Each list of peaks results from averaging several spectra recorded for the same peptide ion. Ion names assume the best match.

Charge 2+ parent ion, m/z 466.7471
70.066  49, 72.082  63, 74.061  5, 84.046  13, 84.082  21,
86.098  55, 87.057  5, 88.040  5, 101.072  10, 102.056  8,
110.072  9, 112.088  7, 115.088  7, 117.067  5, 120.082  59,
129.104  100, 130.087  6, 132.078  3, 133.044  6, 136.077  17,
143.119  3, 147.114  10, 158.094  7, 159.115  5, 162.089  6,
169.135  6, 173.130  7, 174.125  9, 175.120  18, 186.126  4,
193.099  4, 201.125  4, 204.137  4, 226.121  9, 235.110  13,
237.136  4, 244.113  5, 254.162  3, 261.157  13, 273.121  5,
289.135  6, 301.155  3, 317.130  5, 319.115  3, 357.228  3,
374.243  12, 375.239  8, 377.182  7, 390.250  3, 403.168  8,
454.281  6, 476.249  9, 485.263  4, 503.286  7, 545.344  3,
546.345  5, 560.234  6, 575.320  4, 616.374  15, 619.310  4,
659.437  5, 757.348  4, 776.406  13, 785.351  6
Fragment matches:
- Imm-V, 72.08
- Imm-E-H2O, 84.05
- Imm-K-NH3, 84.08
- Imm-L/I, 86.10
- Imm-E, 102.06
- a1+, 129.10
- y1-NH3+, 130.09
- Imm-C(cam), 133.04
- y1+, 147.11
- y2-H2O+, 186.13
- y2+, 204.14
- y3+, 261.16
- a2+, 289.14
- b2+, 317.13
- y4+, 374.24
- int C(+57.02)LE, 403.17
- y5+, 503.29
- y6+, 616.37
- y7+, 776.41
Ranking:
1. (+57.02)-VC(+57.02)LELGGK (99%)
Modifications: carbamidomethylation on the N-terminus and carbamidomethylation on C2
Backbone bonds with an ion: 7 of 7
Protein match: Lactaldehyde dehydrogenase (aldA, P25553)
Position in protein: 248-255
Protein's organism: Escherichia coli
Residues the ladder does not order: none

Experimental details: Organism of origin: Escherichia coli. Fragmentation technique: HCD.